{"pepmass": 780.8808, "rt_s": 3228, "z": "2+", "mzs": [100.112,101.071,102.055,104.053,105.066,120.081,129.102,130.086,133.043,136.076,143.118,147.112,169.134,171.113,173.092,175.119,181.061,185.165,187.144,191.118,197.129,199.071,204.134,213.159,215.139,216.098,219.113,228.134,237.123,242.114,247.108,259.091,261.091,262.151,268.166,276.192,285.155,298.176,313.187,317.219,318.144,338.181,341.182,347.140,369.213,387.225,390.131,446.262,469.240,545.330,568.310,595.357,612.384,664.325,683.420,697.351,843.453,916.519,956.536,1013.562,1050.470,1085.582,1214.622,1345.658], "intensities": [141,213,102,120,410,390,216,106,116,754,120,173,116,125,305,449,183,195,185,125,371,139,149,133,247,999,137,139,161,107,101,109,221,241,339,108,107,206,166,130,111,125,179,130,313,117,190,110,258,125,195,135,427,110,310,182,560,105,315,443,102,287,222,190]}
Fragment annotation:
* 216.098 = b2
* 843.453 = y7
* 175.119 = y1
* 612.384 = y5
* 268.166 = internal APV
* 956.536 = y8
* 683.420 = y6
* 1085.582 = y9
* 1214.622 = y10
* 101.071 = immonium Q
* 1345.658 = y11
* 390.131 = internal MEE
* 199.071 = b2-NH3
* 595.357 = y5-NH3
* 347.140 = b3
* 104.053 = immonium M
* 133.043 = immonium C(cam)
* 664.325 = y11-H2O(2+)
* 102.055 = immonium E
Likeliest peptide: SQMEELC(cam)APVLQR, 0.99
PTMs: carbamidomethylation on C7 | Chemical formula: C64H109N19O22S2 | Protein match: Hsc70Cb, isoform G (Hsp110, M9MSL3) | Organism: Drosophila melanogaster | Precursor neutral mass: 1559.747 Da | Stretches of unproven order: S1-Q2, P9-Q12

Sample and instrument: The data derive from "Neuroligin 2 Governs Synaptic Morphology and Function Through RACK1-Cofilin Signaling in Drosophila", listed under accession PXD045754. The sample material stems from Drosophila melanogaster. Sample details: extract: affinity pull-down. Digestion enzyme: trypsin. Acquired on Q Exactive with HCD.